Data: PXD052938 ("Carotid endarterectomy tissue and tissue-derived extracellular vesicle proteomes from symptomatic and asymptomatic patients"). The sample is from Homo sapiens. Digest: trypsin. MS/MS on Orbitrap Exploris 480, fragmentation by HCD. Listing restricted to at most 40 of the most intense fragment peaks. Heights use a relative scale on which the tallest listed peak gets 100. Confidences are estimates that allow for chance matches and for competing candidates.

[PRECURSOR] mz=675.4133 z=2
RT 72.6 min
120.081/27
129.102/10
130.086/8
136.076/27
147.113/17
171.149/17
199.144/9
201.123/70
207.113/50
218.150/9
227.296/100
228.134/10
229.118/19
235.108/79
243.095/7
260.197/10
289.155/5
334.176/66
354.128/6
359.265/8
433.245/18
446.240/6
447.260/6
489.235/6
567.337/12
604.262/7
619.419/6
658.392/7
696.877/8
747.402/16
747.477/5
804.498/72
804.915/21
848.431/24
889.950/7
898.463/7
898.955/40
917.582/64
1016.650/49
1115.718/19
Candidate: AYVVLGQFLVLK
Match confidence: very strong, 99%
Modified residues: none
Chemical formula: C67H108N14O15
Calculated monoisotopic mass: 1348.8119 Da
Precursor mass error: +0.1 ppm
Share of listed intensity explained: 60%
Cleavages seen: 9 of 11
From protein: Barrier-to-autointegration factor (BANF1, O75531)
Protein's organism: Homo sapiens
Order not fixed by the main ion series: A1-Y2, F8-L9
Labelled peaks:
Imm-F	120.08
y1-H2O+	129.10
y1-NH3+	130.09
Imm-Y	136.08
y1+	147.11
int VV-CO	171.15
int VV	199.14
a2+	207.11
b2+	235.11
y2+	260.20
b3+	334.18
y3+	359.27
b4+	433.25
int LGQF	446.24
y5+	619.42
y6+	747.48
y7+	804.50
y8+	917.58
y9+	1016.65
y10+	1115.72